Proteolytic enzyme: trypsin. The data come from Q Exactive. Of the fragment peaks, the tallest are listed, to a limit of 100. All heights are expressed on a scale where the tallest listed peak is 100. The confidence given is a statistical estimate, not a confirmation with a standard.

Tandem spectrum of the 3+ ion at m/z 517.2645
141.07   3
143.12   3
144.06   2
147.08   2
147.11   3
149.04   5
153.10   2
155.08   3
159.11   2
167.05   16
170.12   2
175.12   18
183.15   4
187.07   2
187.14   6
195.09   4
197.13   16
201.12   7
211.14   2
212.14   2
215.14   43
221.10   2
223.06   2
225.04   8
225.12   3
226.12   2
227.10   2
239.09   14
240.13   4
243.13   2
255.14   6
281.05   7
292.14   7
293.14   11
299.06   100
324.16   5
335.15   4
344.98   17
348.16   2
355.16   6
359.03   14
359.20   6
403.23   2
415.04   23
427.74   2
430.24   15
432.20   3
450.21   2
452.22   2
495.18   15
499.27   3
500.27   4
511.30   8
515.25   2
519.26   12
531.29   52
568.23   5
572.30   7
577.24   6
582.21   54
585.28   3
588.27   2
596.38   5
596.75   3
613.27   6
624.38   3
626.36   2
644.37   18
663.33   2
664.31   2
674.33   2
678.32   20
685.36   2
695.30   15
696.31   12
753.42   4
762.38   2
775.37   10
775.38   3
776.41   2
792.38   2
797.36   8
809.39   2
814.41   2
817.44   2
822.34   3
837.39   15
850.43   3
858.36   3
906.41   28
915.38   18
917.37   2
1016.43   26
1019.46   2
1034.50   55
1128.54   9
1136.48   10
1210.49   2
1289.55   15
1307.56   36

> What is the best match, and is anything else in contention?
VSHPQEPMLTASPR, probability 0.99

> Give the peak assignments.
159.11 -> a2, 175.12 -> y1, 255.14 -> y2-NH3, 324.16 -> b3, 359.20 -> y3, 430.24 -> y4, 531.29 -> y5, 626.36 -> y6-H2O, 644.37 -> y6, 678.32 -> b6, 775.38 -> b7, 906.41 -> b8